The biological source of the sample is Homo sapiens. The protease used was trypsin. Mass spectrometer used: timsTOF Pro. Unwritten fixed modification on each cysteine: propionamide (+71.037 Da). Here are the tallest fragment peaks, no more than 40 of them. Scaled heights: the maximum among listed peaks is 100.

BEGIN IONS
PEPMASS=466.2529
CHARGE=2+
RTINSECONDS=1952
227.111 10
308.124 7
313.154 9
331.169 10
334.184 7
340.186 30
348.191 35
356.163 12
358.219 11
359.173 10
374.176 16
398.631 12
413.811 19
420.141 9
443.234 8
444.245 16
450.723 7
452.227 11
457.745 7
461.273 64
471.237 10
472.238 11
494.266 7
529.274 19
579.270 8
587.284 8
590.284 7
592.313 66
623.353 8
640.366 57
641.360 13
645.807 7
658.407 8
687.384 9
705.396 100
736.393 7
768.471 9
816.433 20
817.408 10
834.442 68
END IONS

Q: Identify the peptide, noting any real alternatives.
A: PEIMLNSK
Posterior probability: 99%
Could also be: none in contention

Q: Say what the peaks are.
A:
705.40	y6
834.44	y7
592.31	y5
461.27	y4
348.19	y3
340.19	b3
816.43	y7-H2O
444.25	y4-NH3
374.18	int. EIM
356.16	int. EIM-H2O
358.22	int. IML
471.24	b4
817.41	y7-NH3
359.17	int. MLN
687.38	y6-H2O
443.23	a4
457.75	parent-NH3++

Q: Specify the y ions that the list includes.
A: y3, y4, y5, y6 and y7.